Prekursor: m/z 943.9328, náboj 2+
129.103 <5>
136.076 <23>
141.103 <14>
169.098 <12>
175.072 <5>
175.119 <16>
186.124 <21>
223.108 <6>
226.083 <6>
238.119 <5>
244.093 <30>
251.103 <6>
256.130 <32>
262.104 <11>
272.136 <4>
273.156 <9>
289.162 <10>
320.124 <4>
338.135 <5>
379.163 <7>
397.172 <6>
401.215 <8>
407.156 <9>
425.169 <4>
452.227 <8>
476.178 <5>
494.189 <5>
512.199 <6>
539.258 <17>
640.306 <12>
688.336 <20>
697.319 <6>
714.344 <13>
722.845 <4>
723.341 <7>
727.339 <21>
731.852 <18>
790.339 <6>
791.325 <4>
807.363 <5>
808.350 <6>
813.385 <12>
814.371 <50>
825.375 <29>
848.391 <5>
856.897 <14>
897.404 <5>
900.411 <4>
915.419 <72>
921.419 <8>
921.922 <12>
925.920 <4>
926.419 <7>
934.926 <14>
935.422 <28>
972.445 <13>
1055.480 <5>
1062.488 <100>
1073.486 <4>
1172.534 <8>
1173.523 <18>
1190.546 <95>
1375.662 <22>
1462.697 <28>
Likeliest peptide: SSSYSK[Carbamidomethyl]QFTSSTSYNR (fairly high)
Modifications: carbamidomethylation on K6
Theoretical neutral mass: 1885.8442 Da
Mass error: +3.6 ppm
Protein match: Fibrinogen alpha chain (FGA, P02671)
Position in protein: 576-591
Protein's organism: Homo sapiens
Neutral mass: 1885.851 Da
Ions assigned: {"y9": 1062.49, "y10": 1190.55, "y8": 915.42, "y7": 814.37, "b3-H2O": 244.09, "b7": 825.38, "y12": 1462.70, "prec-NH3(2+)": 935.42, "imm Y": 136.08, "y11": 1375.66, "y6": 727.34, "y11(2+)": 688.34, "y12(2+)": 731.85, "y10-NH3": 1173.52, "y4": 539.26, "y1": 175.12, "y14(2+)": 856.90, "prec-H2O(2+)": 934.93, "b8": 972.45, "y13(2+)": 813.39, "y5": 640.31, "b3": 262.10, "y2": 289.16, "internal-SK[Carbamidomethyl]": 273.16, "b4-H2O": 407.16, "y10-H2O": 1172.53, "internal-SK[Carbamidomethyl]Q": 401.22, "y3": 452.23, "y12-NH3(2+)": 723.34, "b7-NH3": 808.35, "internal-SY-CO": 223.11, "b5": 512.20, "b6": 697.32, "a4": 397.17, "internal-SY": 251.10, "y14-NH3(2+)": 848.39, "b5-H2O": 494.19, "b2": 175.07, "b7-H2O": 807.36, "internal-SSY": 338.14, "b9-H2O": 1055.48, "y8-H2O": 897.40, "b9": 1073.49, "y2-NH3": 272.14, "y12-H2O(2+)": 722.85, "internal-SSY-H2O": 320.12, "y15(2+)": 900.41, "b4": 425.17}

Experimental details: The study covers Homo sapiens and Mycobacterium tuberculosis H37Rv. Sample details: material: exhaled breath condensate; extract: total protein, trypsin digest. The sample was digested using trypsin. Run on Q Exactive HF-X.